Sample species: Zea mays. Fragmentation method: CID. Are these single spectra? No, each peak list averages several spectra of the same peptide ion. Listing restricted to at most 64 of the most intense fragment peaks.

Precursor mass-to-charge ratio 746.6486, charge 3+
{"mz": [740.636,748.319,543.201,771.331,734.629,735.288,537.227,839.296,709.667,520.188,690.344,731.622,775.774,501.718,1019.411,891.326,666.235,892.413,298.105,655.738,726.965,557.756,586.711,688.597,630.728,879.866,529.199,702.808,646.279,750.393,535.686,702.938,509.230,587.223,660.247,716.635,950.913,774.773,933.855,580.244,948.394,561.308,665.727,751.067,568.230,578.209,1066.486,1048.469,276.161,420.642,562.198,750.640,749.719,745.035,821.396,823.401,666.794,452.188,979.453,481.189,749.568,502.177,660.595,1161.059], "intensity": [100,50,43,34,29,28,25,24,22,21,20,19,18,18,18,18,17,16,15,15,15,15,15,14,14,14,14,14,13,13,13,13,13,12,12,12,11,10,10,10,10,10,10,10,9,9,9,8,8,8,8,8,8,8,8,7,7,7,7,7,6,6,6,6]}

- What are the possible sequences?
  GGNNHGC(cam)HGGHSSSAMEWVTR
How sure: high, 99%

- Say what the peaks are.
  276.161 is y2, 561.308 is y4, 690.344 is y5, 821.396 is y6, 892.413 is y7, 979.453 is y8, 1066.486 is y9, 702.808 is y13^2, 771.331 is y14^2, 879.866 is y16^2, 948.394 is y17^2, 537.227 is b6, 891.326 is b9, 543.201 is b11^2, 586.711 is b12^2, 774.773 is b16^2, 839.296 is b17^2, 1048.469 is y9-H2O, 520.188 is b6-NH3, 578.209 is b12-NH3^2, 740.636 is precursor-H2O^3